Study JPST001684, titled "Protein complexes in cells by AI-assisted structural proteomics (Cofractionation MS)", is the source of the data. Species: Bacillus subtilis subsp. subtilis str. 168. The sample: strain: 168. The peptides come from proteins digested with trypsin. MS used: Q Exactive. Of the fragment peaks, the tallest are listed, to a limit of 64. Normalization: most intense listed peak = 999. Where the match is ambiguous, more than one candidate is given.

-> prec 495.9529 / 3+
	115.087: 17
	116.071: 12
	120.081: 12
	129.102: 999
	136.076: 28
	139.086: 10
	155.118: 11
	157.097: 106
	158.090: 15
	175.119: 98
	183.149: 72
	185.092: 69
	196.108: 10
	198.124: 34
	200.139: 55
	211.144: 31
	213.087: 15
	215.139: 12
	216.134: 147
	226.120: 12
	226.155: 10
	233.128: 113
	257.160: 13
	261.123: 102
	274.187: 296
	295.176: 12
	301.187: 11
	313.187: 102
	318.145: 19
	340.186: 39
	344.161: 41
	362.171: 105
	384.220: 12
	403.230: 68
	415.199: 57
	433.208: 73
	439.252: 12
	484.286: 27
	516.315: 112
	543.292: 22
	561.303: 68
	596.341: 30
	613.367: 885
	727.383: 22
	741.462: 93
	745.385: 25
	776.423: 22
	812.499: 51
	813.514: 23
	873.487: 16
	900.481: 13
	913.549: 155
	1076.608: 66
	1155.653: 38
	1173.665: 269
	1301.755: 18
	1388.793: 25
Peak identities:
175.119: y1
274.187: y2
403.230: y3
516.315: y4
613.367: y5
741.462: y6
812.499: y7
913.549: y8
1076.608: y9
1173.665: y10
1301.755: y11
1388.793: y12
185.092: b2
313.187: b3
157.097: b3^2
745.385: b7
873.487: b8
158.090: y1-NH3
257.160: y2-NH3
596.341: y5-NH3
1155.653: y10-H2O
295.176: b3-H2O
727.383: b7-H2O
183.149: internal PL-CO
198.124: internal SK-H2O
200.139: internal AK
211.144: internal PL
216.134: internal SK
226.155: internal KP
233.128: internal PY-CO
261.123: internal PY
301.187: internal TAK
340.186: internal PLE
344.161: internal PYT-H2O
362.171: internal PYT
433.208: internal PYTA
439.252: internal PLEV
561.303: internal PYTAK
136.076: Imm-Y
Sequences that fit:
- PSKPYTAKPLEVR 0.99
PTMs: none; Calculated monoisotopic mass: 1484.8351 Da; Precursor mass error: +1.2 ppm; Bonds covered: 12 of 12; Organism: Bacillus subtilis; Order taken from the database: none